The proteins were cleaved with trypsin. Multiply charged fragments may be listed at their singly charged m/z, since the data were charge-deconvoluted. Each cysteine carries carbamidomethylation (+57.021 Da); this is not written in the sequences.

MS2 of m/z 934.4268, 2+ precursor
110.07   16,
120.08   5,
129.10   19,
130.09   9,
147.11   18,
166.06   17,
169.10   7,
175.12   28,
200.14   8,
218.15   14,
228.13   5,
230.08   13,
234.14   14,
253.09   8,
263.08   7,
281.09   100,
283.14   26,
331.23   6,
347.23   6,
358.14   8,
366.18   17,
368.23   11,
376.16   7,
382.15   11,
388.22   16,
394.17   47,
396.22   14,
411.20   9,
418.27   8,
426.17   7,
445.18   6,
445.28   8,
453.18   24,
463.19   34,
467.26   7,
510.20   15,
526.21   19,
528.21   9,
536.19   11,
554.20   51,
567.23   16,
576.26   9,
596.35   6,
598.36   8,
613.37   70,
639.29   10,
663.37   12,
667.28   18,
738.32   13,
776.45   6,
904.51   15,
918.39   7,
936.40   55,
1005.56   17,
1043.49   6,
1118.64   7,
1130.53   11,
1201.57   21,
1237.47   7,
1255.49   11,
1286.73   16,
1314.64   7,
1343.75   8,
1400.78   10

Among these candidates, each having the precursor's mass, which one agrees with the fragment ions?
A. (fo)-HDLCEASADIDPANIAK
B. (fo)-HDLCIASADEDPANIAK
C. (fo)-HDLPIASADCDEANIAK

Option B.

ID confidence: 0.90
Peaks accounted for: 281.09: b2, 613.37: y6, 554.20: b4, 394.17: b3, 283.14: internal PAN, 1201.57: y12, 129.10: y1-H2O, 526.21: a4, 667.28: b5, 147.11: y1, 366.18: a3, 166.06: b1, 110.07: H immonium, 396.22: internal PANI, 218.15: y2, 738.32: b6, 1130.53: y11, 536.19: b4-H2O, 1255.49: b11, 639.29: a5, 130.09: y1-NH3, 253.09: a2, 445.28: y4, 200.14: y2-H2O, 467.26: internal PANIA, 376.16: b3-H2O, 1314.64: y13, 169.10: internal PA, 263.08: b2-H2O, 1237.47: b11-H2O, 331.23: y3, 1043.49: y10, 228.13: internal NI